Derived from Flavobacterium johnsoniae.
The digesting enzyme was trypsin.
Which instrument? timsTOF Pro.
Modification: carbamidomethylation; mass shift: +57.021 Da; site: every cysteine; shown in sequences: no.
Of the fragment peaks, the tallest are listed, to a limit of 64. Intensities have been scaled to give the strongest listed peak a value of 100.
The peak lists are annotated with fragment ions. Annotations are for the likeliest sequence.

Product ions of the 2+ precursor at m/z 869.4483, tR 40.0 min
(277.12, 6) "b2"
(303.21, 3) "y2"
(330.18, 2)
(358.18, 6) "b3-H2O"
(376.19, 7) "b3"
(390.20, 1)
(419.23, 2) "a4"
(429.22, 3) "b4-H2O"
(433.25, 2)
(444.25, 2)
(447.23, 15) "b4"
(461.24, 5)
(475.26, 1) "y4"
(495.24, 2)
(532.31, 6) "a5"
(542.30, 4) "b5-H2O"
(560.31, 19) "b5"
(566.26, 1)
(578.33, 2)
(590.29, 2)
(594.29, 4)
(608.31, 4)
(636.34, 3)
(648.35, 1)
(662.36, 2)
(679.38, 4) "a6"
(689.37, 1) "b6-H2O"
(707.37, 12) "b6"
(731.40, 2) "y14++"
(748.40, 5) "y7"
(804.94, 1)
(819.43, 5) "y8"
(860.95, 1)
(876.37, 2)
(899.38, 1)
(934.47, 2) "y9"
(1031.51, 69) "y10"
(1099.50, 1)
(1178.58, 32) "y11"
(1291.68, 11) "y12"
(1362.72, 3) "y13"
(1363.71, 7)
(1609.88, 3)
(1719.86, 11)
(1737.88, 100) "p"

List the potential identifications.
EFVALFPDATATGDKR
Probability: 0.99

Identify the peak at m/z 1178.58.
m/z 1178.58: y11, the last 11 residues (FPDATATGDKR), charge 1+.

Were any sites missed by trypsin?
Missed after K15; count 1.

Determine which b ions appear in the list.
b2, b3, b4, b5 and b6.

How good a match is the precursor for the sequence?
Referenced to the computed m/z of 869.4440, the error is +5.0 ppm.